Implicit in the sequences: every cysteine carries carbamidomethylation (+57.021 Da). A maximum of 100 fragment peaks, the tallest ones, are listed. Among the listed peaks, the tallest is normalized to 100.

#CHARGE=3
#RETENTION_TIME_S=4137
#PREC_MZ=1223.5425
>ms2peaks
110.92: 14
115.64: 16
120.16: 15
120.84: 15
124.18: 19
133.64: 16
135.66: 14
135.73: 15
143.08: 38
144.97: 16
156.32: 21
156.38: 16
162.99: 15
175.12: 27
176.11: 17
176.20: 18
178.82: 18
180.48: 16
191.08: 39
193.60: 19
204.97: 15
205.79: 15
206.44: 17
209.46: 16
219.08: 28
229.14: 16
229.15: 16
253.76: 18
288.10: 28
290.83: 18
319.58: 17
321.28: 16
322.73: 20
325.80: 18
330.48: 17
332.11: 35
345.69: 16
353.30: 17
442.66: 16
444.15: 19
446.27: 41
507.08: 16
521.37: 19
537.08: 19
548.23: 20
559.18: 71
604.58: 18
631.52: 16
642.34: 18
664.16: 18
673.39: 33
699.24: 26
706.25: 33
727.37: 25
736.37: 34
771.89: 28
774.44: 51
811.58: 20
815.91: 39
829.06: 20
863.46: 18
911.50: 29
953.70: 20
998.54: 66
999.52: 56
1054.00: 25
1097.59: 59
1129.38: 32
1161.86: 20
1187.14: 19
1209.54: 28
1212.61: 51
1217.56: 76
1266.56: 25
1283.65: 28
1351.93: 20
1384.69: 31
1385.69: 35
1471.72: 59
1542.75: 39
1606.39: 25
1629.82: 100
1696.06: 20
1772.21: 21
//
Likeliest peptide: SMSEDGGLQESNPCADDFVSASTADVSHTNLGTIR
Probability: 90%
Mods: only the fixed ones; Calculated mass: 3667.6002 Da; Precursor error: +1.5 ppm; Explained intensity: 48%; Protein: Late secretory pathway protein AVL9 homolog (AVL9, Q8NBF6); Residues: 244-278; Organism: Homo sapiens; Order taken from the database: S1-M2, S3-N12, P13-V19, N30-L31, G32-I34
Identified fragments: 175.12 (y1), 191.08 (a2), 219.08 (b2), 288.10 (b3-H2O), 332.11 (SED internal), 444.15 (PCAD internal), 446.27 (y4), 559.18 (PCADD internal), 642.34 (y12^2+), 673.39 (y6), 706.25 (PCADDF internal), 727.37 (y14-H2O^2+), 736.37 (y14^2+), 771.89 (y15^2+), 774.44 (y7), 911.50 (y8), 998.54 (y9), 1097.59 (y10), 1212.61 (y11), 1217.56 (y23^2+), 1283.65 (y12), 1384.69 (y13), 1385.69 (y13 13C), 1471.72 (y14), 1542.75 (y15), 1629.82 (y16)

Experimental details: Sample origin: Homo sapiens. The sample: clinical group: histologically normal; time: adult; material: retina; extract: basic reversed-phase peptide fractionation; method: basic reversed-phase fractionation, LTQ Orbitrap Elite; fraction: 04. The digest was prepared with trypsin. For these spectra the fragmentation method was HCD.